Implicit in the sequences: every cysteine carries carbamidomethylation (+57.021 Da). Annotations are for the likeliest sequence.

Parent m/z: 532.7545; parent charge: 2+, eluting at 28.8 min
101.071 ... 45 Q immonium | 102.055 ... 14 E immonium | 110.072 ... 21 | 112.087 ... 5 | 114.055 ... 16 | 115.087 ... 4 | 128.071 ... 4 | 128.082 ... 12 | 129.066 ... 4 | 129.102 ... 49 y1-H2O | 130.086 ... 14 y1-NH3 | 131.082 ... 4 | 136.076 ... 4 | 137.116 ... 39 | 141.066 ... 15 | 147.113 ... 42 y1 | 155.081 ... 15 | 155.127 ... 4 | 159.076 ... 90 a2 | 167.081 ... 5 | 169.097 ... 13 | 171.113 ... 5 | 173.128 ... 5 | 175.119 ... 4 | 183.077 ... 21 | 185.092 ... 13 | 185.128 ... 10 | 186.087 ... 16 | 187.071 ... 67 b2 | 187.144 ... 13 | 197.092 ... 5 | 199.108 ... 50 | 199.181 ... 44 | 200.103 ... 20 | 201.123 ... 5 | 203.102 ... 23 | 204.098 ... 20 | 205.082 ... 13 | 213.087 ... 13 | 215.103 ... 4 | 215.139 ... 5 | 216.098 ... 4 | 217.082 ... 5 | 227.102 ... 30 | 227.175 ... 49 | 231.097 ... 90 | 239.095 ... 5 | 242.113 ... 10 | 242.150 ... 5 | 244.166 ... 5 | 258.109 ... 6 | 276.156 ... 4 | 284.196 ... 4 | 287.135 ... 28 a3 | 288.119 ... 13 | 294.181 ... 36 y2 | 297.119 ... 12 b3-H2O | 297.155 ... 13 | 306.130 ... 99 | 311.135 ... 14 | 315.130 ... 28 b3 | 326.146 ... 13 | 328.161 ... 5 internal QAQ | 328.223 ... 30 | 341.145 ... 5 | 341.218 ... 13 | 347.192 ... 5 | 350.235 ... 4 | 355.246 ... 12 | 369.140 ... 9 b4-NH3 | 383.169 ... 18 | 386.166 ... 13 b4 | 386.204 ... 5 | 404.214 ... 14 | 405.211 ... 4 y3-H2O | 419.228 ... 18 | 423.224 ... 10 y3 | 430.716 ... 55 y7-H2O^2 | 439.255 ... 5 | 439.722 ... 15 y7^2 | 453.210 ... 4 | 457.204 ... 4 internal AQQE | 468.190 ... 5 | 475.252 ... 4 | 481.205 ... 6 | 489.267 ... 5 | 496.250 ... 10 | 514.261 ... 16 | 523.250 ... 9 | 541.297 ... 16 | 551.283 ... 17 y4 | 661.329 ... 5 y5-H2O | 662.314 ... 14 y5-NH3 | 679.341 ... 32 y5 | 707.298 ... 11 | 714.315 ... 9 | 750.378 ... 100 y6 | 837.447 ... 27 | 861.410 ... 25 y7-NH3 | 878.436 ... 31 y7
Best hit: N[+0.9840]AQAQQEFK
How sure: near certain
Runners-up: none
Calculated monoisotopic mass: 1063.4934 Da | Share of listed intensity explained: 42% | Backbone bonds with an ion: 7 of 8 | Protein match: DnaJ homolog subfamily C member 7 (DNAJC7, Q99615) | Position in protein: 129-137 | Order taken from the database: N1-A2

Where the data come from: Sample origin: Homo sapiens. Enzyme used for proteolysis: trypsin. Spectra were acquired by HCD fragmentation.